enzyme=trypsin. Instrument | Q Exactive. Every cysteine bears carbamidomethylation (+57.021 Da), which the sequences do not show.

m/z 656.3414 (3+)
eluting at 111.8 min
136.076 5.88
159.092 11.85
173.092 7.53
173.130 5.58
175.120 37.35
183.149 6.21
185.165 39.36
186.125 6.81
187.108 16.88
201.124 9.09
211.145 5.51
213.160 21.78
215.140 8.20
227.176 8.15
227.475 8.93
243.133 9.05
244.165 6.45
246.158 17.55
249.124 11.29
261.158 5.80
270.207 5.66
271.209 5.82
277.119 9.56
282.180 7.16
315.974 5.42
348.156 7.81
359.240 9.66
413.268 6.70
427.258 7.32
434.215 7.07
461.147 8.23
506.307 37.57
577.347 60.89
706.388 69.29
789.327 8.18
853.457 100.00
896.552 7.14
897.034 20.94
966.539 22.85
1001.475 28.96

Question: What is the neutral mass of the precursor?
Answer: 1966.002 Da; that is (m/z − 1.00728) times 3.

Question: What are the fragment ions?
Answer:
y1 +R 175.120
y2 +A 246.158
y3 +L 359.240
y4 +F 506.307
y5 +A 577.347
y6 +E 706.388
y7 +F 853.457
y8 +L 966.539
b2 +VI 213.160
b9 1001.475
a2 185.165
TL internal 215.140
FE-CO internal 249.124
LF internal 261.158
FE internal 277.119
FEA internal 348.156
CDNA internal 461.147

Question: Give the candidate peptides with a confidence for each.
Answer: VINTLCDNALFEAFLAR [99%]

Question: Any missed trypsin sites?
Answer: Zero missed sites.

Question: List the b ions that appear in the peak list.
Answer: b2 and b9.

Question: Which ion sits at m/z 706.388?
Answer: The annotation at m/z 706.388 is y6, which stands for the last 6 residues (EAFLAR), charge 1+.

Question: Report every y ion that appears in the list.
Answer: y1, y2, y3, y4, y5, y6, y7 and y8.